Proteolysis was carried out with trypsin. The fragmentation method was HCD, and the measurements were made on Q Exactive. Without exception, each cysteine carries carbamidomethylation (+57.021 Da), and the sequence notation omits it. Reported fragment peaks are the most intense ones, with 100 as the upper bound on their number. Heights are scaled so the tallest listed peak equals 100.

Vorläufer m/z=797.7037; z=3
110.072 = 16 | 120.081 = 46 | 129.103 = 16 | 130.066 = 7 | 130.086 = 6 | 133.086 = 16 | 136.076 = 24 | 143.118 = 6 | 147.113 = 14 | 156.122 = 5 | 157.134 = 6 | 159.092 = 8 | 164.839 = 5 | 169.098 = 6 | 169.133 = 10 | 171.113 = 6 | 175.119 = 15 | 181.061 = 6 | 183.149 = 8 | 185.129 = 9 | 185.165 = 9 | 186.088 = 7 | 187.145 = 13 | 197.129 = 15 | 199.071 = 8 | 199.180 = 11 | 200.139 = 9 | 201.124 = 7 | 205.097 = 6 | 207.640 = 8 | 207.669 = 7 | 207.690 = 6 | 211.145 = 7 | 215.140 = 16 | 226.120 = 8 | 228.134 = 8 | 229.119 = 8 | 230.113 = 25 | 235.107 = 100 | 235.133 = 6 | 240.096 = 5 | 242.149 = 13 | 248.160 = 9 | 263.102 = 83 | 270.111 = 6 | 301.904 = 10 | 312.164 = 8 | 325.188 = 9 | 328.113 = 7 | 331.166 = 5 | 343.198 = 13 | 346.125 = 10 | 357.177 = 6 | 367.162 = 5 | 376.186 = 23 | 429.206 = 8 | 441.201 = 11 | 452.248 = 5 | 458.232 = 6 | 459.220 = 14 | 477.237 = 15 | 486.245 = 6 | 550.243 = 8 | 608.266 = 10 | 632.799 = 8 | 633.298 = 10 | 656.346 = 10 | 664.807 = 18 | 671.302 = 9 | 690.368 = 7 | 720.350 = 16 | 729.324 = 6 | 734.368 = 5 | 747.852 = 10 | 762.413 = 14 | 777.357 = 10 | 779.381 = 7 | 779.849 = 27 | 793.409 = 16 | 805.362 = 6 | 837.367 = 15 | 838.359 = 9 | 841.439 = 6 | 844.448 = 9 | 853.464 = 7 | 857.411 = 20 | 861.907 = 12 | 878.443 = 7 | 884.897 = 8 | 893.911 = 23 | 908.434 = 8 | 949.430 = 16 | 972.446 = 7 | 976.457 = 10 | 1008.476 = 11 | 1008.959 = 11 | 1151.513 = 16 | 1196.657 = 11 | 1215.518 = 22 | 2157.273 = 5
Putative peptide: DFLTQLDTEIGDADHGLNM(+15.99)NR (almost certain)
Modifications: oxidation on M19; Elemental formula: C99H155N29O38S; Mass error: +3.5 ppm; Bonds covered: 14 of 20; Measured neutral mass: 2390.089 Da
Fragment ions: 175.119 is y1, 550.243 is y4, 720.350 is y6, 857.411 is y7, 429.206 is y7 2+, 972.446 is y8, 1215.518 is y11, 608.266 is y11 2+, 664.807 is y12 2+, 729.324 is y13 2+, 779.849 is y14 2+, 837.367 is y15 2+, 893.911 is y16 2+, 1008.476 is y18 2+, 263.102 is b2, 376.186 is b3, 477.237 is b4, 486.245 is y4-CH4SO, 656.346 is y6-CH4SO, 793.409 is y7-CH4SO, 908.434 is y8-CH4SO, 747.852 is y14-CH4SO 2+, 805.362 is y15-CH4SO 2+, 861.907 is y16-CH4SO 2+, 884.897 is y16-H2O 2+, 949.430 is y17-NH3 2+, 976.457 is y18-CH4SO 2+, 459.220 is b4-H2O, 235.107 is a2, 143.118 is int(IG-CO), 171.113 is int(IG), 187.145 is int(LT-CO), 197.129 is int(LT-H2O), 200.139 is int(LN-CO), 201.124 is int(LD-CO), 215.140 is int(LT), 228.134 is int(LN), 229.119 is int(LD), 230.113 is int(TQ), 242.149 is int(QL), 325.188 is int(LTQ-H2O), 328.113 is int(DTE-H2O), 343.198 is int(LTQ), 346.125 is int(DTE), 357.177 is int(QLD), 110.072 is immonium H, 120.081 is immonium F